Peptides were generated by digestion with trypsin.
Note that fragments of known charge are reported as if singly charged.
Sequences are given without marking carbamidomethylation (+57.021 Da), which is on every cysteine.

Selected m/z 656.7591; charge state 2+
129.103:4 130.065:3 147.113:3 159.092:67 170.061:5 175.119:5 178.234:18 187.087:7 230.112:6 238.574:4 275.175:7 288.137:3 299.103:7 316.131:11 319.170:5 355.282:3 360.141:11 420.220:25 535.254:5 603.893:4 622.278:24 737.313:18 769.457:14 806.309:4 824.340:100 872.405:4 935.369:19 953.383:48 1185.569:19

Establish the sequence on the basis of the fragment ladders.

The neutral mass is 1311.504 Da for the 2+ precursor at m/z 656.7591.

y series read C-terminus first; origin at water plus a proton (19.018):
y1 175.119: +156.101 = R
y3 319.170: +144.051 = possibly G + S (order not shown)
y4 420.220: +101.050 = T
y5 535.254: +115.034 = D
y6 622.278: +87.024 = S
y7 737.313: +115.035 = D
y8 824.340: +87.027 = S
y9 953.383: +129.043 = E
The gap from the last y ion to the whole peptide (MH+) is 359.13, which corresponds to a gap (residues unknown)

Reading, N- to C-terminus: (359.13 Da)ESDSDT(144.051 Da)R (unresolved stretches are given as masses).

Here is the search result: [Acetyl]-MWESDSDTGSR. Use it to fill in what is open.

359.13 = [Acetyl]-MW (calculated 359.130)
144.051 = GS (calculated 144.053)
Whole peptide: calculated 1311.504 Da, measured 1311.504.

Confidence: 99%
Peaks accounted for: y8 = 824.340 | immonium W = 159.092 | y9 = 953.383 | y4 = 420.220 | y6 = 622.278 | y9-H2O = 935.369 | y7 = 737.313 | internal WE = 316.131 | b2 = 360.141 | y3 = 319.170 | y1 = 175.119 | y5 = 535.254 | internal WE-CO = 288.137